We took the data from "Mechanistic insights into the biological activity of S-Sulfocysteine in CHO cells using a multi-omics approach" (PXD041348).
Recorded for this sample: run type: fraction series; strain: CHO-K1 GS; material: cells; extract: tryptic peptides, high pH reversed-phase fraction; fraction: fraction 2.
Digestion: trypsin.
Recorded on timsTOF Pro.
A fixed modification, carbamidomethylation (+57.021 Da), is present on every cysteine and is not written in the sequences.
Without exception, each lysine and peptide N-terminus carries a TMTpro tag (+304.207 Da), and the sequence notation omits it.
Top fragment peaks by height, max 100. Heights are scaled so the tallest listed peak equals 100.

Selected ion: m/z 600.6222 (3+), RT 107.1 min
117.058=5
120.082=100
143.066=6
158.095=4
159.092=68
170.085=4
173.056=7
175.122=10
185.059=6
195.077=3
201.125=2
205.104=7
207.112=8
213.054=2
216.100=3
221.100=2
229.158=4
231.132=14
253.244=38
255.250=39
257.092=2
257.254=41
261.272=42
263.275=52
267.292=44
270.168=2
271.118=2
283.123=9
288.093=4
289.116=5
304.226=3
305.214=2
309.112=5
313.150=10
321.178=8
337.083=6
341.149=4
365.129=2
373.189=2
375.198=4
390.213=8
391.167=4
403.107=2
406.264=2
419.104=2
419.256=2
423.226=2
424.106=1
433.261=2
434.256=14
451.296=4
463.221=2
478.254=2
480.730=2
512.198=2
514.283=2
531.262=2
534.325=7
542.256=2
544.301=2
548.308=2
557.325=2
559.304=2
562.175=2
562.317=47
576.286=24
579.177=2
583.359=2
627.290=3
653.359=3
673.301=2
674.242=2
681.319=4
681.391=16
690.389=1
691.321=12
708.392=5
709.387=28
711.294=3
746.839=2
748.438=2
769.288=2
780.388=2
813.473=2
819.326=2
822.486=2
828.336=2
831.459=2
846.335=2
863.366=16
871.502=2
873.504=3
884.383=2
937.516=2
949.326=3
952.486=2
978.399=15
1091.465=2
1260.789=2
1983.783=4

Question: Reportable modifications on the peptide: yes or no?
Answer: Nope.

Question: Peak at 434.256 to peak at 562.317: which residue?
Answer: The spacing comes out at 128.061. That corresponds to glutamine (Q), residue mass 128.059.

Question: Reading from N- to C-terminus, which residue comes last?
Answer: R, arginine.

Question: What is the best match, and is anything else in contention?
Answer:
* EQFLDGDDWTNR (99%)

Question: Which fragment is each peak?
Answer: [(120.082, "immonium F"), (159.092, "immonium W"), (562.317, "b2"), (709.387, "b3"), (576.286, "y4"), (863.366, "y7"), (681.391, "a3"), (978.399, "y8"), (434.256, "b1"), (691.321, "y5"), (175.122, "y1"), (390.213, "y3"), (534.325, "a2"), (173.056, "int(DG)"), (158.095, "y1-NH3"), (216.100, "int(TN)"), (406.264, "a1"), (544.301, "b2-H2O"), (373.189, "y3-NH3"), (1091.465, "y9"), (673.301, "y5-H2O"), (305.214, "intact tag"), (846.335, "y7-NH3")]

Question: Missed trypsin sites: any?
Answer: Zero missed sites.